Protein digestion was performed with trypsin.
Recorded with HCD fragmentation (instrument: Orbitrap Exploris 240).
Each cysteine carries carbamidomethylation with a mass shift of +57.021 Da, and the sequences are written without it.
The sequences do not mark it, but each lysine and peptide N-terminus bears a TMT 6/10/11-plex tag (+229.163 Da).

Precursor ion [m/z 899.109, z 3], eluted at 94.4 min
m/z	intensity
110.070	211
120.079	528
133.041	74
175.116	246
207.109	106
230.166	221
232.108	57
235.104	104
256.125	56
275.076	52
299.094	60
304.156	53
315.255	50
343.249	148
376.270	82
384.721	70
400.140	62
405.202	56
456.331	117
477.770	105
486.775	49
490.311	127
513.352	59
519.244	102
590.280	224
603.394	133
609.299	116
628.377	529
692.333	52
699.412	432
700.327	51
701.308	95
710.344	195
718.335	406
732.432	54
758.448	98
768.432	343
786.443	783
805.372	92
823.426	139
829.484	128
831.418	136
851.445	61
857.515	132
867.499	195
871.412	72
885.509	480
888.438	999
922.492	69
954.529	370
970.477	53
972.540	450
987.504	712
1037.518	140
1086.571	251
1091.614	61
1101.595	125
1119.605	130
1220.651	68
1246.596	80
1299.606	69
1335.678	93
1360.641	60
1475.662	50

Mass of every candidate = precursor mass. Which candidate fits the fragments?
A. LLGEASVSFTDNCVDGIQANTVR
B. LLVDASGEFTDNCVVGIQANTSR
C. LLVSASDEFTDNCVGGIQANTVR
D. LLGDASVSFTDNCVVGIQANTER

Choice D, LLGDASVSFTDNCVVGIQANTER. Match counts for b and y ions: 4 for A, 4 for B, 3 for C and 24 for D.

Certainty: near certain, 99%
Labelled peaks: 120.079: imm F | 133.041: imm C(cam) | 175.116: y1 | 207.109: internal SF-CO | 230.166: tag ion | 235.104: internal SF | 275.076: internal NC | 304.156: y2 | 315.255: a1 | 343.249: b1 | 405.202: y3 | 456.331: b2 | 513.352: b3 | 519.244: y4 | 590.280: y5 | 628.377: b4 | 699.412: b5 | 700.327: y6-H2O | 701.308: y6-NH3 | 718.335: y6 | 758.448: a6 | 768.432: b6-H2O | 786.443: b6 | 831.418: y7 | 857.515: a7 | 867.499: b7-H2O | 871.412: y8-NH3 | 885.509: b7 | 888.438: y8 | 954.529: b8-H2O | 970.477: y9-NH3 | 972.540: b8 | 987.504: y9 | 1086.571: y10 | 1091.614: a9 | 1101.595: b9-H2O | 1119.605: b9 | 1220.651: b10 | 1246.596: y11 | 1335.678: b11 | 1360.641: y12 | 1475.662: y13